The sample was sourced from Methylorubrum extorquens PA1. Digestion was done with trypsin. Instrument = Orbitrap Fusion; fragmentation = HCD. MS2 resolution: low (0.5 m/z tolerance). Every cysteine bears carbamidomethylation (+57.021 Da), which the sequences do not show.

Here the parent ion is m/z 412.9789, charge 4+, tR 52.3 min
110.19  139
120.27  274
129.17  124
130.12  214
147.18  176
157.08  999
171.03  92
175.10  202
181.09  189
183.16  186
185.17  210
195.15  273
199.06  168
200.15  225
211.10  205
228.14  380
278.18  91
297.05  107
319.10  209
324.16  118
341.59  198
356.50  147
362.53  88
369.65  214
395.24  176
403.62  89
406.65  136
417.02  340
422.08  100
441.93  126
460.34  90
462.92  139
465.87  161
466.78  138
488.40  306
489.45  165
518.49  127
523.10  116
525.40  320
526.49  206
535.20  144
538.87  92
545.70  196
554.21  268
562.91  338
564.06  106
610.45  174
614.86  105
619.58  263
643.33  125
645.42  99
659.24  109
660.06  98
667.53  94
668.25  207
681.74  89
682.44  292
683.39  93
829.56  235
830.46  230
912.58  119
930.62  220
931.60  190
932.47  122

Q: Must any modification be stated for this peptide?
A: None to report.

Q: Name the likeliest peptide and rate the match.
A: ALLNLGHTFGHALER
Probability: 99%
Alternative assignments: none found

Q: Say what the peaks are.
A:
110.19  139 [imm. H]
120.27  274 [imm. F]
129.17  124 [?]
130.12  214 [?]
147.18  176 [?]
157.08  999 [a2 or y1-H2O]
171.03  92 [?]
175.10  202 [y1]
181.09  189 [?]
183.16  186 [?]
185.17  210 [b2]
195.15  273 [?]
199.06  168 [?]
200.15  225 [?]
211.10  205 [?]
228.14  380 [?]
278.18  91 [?]
297.05  107 [?]
319.10  209 [?]
324.16  118 [?]
341.59  198 [?]
356.50  147 [?]
362.53  88 [?]
369.65  214 [?]
395.24  176 [b4-NH3]
403.62  89 [?]
406.65  136 [?]
417.02  340 [y3]
422.08  100 [?]
441.93  126 [?]
460.34  90 [?]
462.92  139 [?]
465.87  161 [y8++]
466.78  138 [?]
488.40  306 [y4]
489.45  165 [?]
518.49  127 [?]
523.10  116 [?]
525.40  320 [b5]
526.49  206 [?]
535.20  144 [?]
538.87  92 [?]
545.70  196 [?]
554.21  268 [?]
562.91  338 [y10++]
564.06  106 [?]
610.45  174 [?]
614.86  105 [?]
619.58  263 [y11++]
643.33  125 [?]
645.42  99 [?]
659.24  109 [?]
660.06  98 [?]
667.53  94 [?]
668.25  207 [?]
681.74  89 [?]
682.44  292 [y6]
683.39  93 [y6 M+1]
829.56  235 [y7]
830.46  230 [?]
912.58  119 [?]
930.62  220 [y8]
931.60  190 [?]
932.47  122 [?]

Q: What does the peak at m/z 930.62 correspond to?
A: The ion observed at m/z 930.62 is y8. It represents the last 8 residues (TFGHALER), charge 1+.